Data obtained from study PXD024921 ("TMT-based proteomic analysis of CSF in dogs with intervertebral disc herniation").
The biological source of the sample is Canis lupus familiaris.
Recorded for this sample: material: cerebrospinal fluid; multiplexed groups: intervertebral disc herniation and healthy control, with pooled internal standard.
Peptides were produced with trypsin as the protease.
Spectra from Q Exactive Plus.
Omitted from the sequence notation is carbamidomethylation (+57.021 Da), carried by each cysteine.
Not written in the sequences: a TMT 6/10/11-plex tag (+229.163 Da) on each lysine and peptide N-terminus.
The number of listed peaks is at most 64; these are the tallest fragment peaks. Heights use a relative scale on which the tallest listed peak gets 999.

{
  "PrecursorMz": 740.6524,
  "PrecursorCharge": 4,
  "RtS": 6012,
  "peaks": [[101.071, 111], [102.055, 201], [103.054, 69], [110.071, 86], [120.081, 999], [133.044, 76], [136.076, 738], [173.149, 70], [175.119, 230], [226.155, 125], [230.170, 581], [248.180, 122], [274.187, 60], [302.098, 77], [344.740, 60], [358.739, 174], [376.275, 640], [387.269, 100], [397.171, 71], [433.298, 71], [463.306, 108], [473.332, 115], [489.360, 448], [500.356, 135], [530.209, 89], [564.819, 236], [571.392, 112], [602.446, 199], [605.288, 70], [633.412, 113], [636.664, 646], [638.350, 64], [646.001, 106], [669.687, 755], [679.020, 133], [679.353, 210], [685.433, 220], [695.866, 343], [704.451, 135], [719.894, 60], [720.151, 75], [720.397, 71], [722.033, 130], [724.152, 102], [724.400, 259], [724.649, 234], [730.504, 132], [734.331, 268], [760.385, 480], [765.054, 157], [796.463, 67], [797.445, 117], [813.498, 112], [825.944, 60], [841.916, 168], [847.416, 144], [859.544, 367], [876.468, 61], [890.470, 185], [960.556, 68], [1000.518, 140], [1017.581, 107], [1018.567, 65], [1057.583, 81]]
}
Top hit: TNCELFEKLGEYGFQNALLVR, 99%
Modifications: only the fixed ones
Elemental formula: C128[13C]8H213N31[15N]2O38S
Calculated monoisotopic mass: 2958.5679 Da
Precursor error: +4.2 ppm
Intensity explained: 39%
Backbone bonds with an ion: 15 of 20
Protein match: Albumin (ALB, P49822)
Position in protein: 414-434
Protein's organism: Canis lupus
Precursor neutral mass: 2958.580 Da
Peak assignments: 120.081 is immonium F | 136.076 is immonium Y | 230.170 is tag ion | 734.331 is b4 | 175.119 is y1 | 685.433 is y6 | 102.055 is immonium E | 890.470 is b11 2+ | 847.416 is b5 | 1000.518 is b13 2+ | 500.356 is y4 | 797.445 is b9 2+ | 571.392 is y5 | 813.498 is y7 | 101.071 is immonium Q | 1017.581 is y9 | 387.269 is y3 | 133.044 is immonium C(cam) | 605.288 is b3 | 960.556 is y8 | 796.463 is y7-NH3 | 274.187 is y2 | 825.944 is b10 2+